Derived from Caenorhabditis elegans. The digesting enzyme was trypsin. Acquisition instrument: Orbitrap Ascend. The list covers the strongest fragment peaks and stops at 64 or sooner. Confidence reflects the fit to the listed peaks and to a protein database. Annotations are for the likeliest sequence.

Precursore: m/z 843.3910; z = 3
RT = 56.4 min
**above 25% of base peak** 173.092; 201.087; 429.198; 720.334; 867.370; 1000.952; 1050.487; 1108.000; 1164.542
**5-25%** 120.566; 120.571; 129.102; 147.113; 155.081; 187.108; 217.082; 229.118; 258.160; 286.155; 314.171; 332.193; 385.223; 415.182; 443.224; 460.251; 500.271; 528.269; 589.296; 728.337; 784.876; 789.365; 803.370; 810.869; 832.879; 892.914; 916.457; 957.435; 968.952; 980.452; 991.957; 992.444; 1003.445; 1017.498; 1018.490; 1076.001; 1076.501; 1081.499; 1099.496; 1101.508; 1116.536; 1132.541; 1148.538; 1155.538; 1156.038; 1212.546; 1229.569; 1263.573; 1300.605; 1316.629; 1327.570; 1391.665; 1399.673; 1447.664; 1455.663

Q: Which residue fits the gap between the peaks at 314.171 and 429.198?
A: The match is aspartate (D): gap 115.027, residue mass 115.027.

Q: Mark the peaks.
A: 147.113 y1 +K, 332.193 y3 +GQ, 460.251 y4 +Q, 589.296 y5 +E, 720.334 y6 +M, 867.370 y7 +M(+15.99), 980.452 y8 +I, 1081.499 y9 +T, 1212.546 y10 +M, 1327.570 y11 +D, 1455.663 y12 +K, 728.337 y12 2+, 784.876 y13 2+ +L, 892.914 y15 2+ +SE, 957.435 y16 2+ +E, 1000.952 y17 2+ +S, 1050.487 y18 2+ +V, 1108.000 y19 2+ +D, 1164.542 y20 2+ +L, 201.087 b2 +AE, 314.171 b3 +L, 429.198 b4 +D, 528.269 b5 +V, 1316.629 b12, 1447.664 b13 +M, 129.102 y1-H2O, 443.224 y4-NH3, 803.370 y7-CH4SO, 916.457 y8-CH4SO, 1017.498 y9-CH4SO, 1148.538 y10-CH4SO, 1263.573 y11-CH4SO, 1391.665 y12-CH4SO, 968.952 y17-CH4SO 2+, 992.444 y17-NH3 2+, 1018.490 y18-CH4SO 2+, 1076.001 y19-CH4SO 2+, 1099.496 y19-NH3 2+, 1132.541 y20-CH4SO 2+, 1155.538 y20-H2O 2+, 1156.038 y20-NH3 2+, 173.092 a2, 500.271 a5, 187.108 int(VS), 217.082 int(SE), 229.118 int(LD), 1076.501 y19-CH4SO 2+ isotope

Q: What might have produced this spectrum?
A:
1. AELDVSESELKDMTIM(+15.99)MEQGQK - secure, 98%

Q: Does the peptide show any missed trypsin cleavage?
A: Yes, 1; the enzyme did not cut after K11.

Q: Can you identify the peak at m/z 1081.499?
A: The peak at m/z 1081.499 belongs to y9, i.e. the last 9 residues (TIMMEQGQK), charge 1+.